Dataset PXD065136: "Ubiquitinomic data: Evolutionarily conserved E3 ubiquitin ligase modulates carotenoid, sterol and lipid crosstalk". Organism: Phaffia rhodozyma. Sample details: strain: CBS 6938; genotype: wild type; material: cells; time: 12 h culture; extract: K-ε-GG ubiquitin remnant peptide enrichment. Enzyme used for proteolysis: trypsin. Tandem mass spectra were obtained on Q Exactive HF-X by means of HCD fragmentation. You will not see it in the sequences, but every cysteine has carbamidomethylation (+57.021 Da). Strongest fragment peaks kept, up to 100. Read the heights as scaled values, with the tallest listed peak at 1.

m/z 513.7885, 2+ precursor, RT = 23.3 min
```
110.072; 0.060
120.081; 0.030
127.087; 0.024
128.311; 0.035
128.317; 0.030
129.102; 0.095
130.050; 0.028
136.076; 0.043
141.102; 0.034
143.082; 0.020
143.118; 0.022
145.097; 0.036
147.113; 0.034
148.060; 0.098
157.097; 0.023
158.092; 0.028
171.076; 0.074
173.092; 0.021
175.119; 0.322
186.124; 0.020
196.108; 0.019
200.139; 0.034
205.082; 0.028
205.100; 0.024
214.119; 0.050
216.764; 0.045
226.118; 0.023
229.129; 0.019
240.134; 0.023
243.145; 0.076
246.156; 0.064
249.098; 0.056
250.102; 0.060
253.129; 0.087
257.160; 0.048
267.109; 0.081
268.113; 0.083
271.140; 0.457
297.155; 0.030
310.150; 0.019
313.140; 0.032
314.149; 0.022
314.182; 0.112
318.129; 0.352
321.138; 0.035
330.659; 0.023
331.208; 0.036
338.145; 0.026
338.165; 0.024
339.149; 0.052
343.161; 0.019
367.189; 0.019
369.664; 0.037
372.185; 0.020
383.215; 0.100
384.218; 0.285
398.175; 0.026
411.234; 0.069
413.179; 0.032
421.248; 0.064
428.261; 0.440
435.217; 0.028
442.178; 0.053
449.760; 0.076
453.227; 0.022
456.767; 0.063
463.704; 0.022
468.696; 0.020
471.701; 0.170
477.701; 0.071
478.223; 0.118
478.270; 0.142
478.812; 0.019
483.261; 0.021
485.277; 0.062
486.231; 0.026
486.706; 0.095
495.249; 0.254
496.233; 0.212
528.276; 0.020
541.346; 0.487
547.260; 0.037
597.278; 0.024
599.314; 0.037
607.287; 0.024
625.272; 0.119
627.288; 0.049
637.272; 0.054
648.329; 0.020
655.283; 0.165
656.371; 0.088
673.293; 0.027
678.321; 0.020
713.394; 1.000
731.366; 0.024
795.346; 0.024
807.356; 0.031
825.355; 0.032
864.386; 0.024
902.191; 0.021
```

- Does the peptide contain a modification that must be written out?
  Yes. To report: a diglycine remnant of ubiquitin on K2.

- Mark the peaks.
  713.394 = y7; 541.346 = y5; 428.261 = y4; 175.119 = y1; 478.270 = y8++; 314.182 = b2; 656.371 = y6; 411.234 = y4-NH3; 257.160 = y2-NH3; 599.314 = b5; 331.208 = y3; 297.155 = b2-NH3; 158.092 = y1-NH3; 486.231 = b4; 528.276 = internal K[+114.0429]GDI

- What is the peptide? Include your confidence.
    AK[+114.0429]GDIPGVR, 99%

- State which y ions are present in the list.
  y1, y3, y4, y5, y6, y7 and y8.

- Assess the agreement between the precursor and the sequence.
  The theoretical m/z is 513.7882, which gives an error of +0.6 ppm.

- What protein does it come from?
  40s ribosomal protein s23 (A0A0F7SK38), residues 146 to 154.